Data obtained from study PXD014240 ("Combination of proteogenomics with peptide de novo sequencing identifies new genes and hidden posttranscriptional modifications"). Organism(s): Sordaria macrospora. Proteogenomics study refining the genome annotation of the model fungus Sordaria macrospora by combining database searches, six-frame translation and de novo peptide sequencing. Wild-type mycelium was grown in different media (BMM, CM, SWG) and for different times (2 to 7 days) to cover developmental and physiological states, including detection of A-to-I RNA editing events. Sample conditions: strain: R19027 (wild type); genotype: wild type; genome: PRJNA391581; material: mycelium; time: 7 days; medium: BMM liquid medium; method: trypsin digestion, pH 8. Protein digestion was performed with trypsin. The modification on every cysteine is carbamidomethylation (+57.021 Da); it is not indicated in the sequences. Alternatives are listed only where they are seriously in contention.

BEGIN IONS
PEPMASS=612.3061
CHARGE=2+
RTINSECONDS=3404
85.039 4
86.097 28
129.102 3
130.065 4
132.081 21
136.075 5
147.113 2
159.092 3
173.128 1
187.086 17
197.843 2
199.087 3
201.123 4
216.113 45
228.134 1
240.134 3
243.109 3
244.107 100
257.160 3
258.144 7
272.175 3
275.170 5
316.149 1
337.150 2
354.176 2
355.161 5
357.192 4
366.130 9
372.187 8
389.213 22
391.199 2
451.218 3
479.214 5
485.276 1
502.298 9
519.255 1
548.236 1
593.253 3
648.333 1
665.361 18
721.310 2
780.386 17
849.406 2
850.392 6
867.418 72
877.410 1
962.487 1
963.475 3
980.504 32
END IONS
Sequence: GWISDYLNQK, probability 99%
Mods: none
Matched intensity: 85%
Bonds covered: 8 of 9
Source protein: Carboxypeptidase (SMACR_01911, A0A8S8ZX07)
Taxon: Sordaria macrospora
Cleavage: one end was not made by the enzyme
Order not shown by the fragments: G1-W2
Interpreted peaks: 147.11 is y1+, 275.17 is y2+, 389.21 is y3+, 502.30 is y4+, 665.36 is y5+, 780.39 is y6+, 867.42 is y7+, 980.50 is y8+, 244.11 is b2+, 357.19 is b3+, 129.10 is y1-H2O+, 257.16 is y2-H2O+, 258.14 is y2-NH3+, 372.19 is y3-NH3+, 485.28 is y4-NH3+, 648.33 is y5-NH3+, 849.41 is y7-H2O+, 850.39 is y7-NH3+, 962.49 is y8-H2O+, 963.48 is y8-NH3+, 216.11 is a2+, 173.13 is int IS-CO, 201.12 is int IS, 228.13 is int LN, 243.11 is int NQ, 316.15 is int ISD, 366.13 is int SDY, 391.20 is int YLN, 479.21 is int ISDY, 519.26 is int YLNQ, 86.10 is immonium L/I, 136.08 is immonium Y, 159.09 is immonium W